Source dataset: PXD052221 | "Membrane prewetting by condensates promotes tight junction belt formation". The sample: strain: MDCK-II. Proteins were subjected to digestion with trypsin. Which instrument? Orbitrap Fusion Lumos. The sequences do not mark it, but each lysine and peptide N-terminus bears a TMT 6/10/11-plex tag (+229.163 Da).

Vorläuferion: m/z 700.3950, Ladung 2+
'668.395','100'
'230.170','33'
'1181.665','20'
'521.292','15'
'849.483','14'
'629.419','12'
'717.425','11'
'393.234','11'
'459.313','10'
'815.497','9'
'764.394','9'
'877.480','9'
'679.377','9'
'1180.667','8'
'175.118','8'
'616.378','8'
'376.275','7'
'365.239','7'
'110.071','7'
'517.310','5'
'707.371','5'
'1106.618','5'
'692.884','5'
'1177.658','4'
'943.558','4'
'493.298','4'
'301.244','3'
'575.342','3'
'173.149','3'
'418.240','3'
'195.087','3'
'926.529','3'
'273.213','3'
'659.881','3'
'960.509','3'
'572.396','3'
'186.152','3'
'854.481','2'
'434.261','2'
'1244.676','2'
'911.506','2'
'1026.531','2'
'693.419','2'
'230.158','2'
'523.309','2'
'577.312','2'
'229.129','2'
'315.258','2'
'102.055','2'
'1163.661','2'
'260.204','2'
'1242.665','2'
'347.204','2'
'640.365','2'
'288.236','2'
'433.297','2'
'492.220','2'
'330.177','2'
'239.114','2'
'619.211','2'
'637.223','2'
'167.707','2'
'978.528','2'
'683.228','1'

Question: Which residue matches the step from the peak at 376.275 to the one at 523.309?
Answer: It works out to 147.034, which fits methionine (M) with oxidation (residue mass 147.035).

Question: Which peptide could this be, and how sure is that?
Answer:
#1 YQWGIM[+15.9949]K [high]

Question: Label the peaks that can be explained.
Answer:
668.395: p-CH4SO(2+)
230.170: tag ion
521.292: b2
849.483: a5
629.419: y4-CH4SO
393.234: b1
459.313: y2-CH4SO
815.497: y5-CH4SO
764.394: b4
877.480: b5
679.377: a3
376.275: y1
365.239: a1
707.371: b3
943.558: y6-CH4SO
493.298: a2
960.509: b6-CH4SO
572.396: y3-CH4SO
693.419: y4
523.309: y2

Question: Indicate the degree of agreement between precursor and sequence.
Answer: m/z calculated: 700.3940. Resulting error: +1.4 ppm.

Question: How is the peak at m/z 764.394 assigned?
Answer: The signal at m/z 764.394 is annotated b4: the first 4 residues (YQWG), charge 1+.